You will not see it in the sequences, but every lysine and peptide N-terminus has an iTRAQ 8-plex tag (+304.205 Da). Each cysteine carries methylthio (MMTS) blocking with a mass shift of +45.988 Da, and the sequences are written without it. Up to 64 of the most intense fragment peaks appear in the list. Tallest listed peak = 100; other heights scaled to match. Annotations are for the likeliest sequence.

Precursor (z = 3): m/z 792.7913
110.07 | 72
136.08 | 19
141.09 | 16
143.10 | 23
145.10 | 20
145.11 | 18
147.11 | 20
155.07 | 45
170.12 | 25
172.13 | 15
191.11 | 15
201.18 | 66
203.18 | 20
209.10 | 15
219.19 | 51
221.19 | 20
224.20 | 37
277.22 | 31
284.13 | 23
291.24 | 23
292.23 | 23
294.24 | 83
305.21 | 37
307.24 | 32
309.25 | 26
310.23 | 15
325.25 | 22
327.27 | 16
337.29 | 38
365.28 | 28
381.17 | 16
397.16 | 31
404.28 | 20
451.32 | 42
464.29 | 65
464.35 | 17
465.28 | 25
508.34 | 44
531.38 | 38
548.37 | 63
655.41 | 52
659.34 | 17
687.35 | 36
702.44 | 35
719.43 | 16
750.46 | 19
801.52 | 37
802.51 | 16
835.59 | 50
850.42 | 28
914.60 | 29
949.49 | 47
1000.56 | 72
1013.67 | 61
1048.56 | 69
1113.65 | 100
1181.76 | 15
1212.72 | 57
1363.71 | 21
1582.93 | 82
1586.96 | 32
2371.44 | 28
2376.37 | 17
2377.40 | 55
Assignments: 451.32 is y1 +K; 508.34 is y2 +G; 655.41 is y3 +F; 1000.56 is y6 +AHH; 1113.65 is y7 +L; 1212.72 is y8 +V; 531.38 is b2 +LL; 702.44 is b4 +GN; 801.52 is b5 +V; 914.60 is b6 +L; 1013.67 is b7 +V; 1582.93 is b12; 110.07 is immonium H; 305.21 is cleaved tag
Potential peptides:
1. LLGNVLVCVLAHHFGK isolated at M+2: confident
Modified residues: only the fixed ones; Theoretical neutral mass: 2373.3639 Da; Protein match: Hemoglobin subunit beta (HBB, P68871); Protein positions: 106-121; Species: Homo sapiens; Neutral mass: 2375.352 Da (M+2 peak)

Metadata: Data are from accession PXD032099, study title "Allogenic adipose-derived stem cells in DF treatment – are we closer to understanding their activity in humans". The sample was sourced from Homo sapiens. Sample details: material: wound scraping; clinical group: neuropathic diabetic foot ulcer. Protease: trypsin. Tandem mass spectra were obtained on Q Exactive. Fragment peaks have been charge-reduced to 1+ wherever their charge could be determined.